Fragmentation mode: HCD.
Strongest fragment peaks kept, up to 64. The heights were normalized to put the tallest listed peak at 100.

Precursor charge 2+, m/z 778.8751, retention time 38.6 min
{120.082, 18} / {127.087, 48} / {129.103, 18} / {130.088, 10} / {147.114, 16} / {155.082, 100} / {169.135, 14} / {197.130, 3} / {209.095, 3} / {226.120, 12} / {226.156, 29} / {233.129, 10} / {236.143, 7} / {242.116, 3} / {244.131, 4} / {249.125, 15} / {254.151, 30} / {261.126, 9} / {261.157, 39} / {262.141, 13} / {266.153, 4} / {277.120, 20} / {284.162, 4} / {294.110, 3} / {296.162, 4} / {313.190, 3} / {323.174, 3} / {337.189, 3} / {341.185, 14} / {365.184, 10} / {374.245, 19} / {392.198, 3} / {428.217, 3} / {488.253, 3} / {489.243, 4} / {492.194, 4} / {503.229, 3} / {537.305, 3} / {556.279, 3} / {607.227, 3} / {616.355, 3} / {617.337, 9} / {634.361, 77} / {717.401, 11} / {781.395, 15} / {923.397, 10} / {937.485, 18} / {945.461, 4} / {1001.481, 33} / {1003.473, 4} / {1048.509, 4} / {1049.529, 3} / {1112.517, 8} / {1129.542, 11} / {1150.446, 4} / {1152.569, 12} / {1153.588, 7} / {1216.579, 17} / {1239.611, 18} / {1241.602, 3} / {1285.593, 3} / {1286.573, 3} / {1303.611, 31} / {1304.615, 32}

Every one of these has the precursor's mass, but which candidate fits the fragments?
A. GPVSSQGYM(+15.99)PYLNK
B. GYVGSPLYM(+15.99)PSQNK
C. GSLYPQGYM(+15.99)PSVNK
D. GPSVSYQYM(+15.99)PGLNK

A, GPVSSQGYM(+15.99)PYLNK.

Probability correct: 0.99
Labelled peaks: 127.09: a2, 129.10: y1-H2O, 130.09: y1-NH3, 147.11: y1, 155.08: b2, 169.14: PV-CO internal, 197.13: PV internal, 226.16: a3, 233.13: PY-CO internal, 236.14: b3-H2O, 244.13: y2-NH3, 254.15: b3, 261.13: PY internal, 261.16: y2, 266.15: PVS-H2O internal, 284.16: PVS internal, 313.19: a4, 323.17: b4-H2O, 341.19: b4, 374.25: y3, 428.22: b5, 488.25: PYLN internal, 537.31: y4, 556.28: b6, 617.34: y5-NH3, 634.36: y5, 717.40: y6-CH4SO, 781.40: y6, 923.40: b9, 937.49: y8-CH4SO, 1001.48: y8, 1112.52: y9-NH3, 1129.54: y9, 1152.57: y10-CH4SO, 1216.58: y10, 1239.61: y11-CH4SO, 1285.59: y11-H2O, 1286.57: y11-NH3, 1303.61: y11, 1304.62: y11 isotope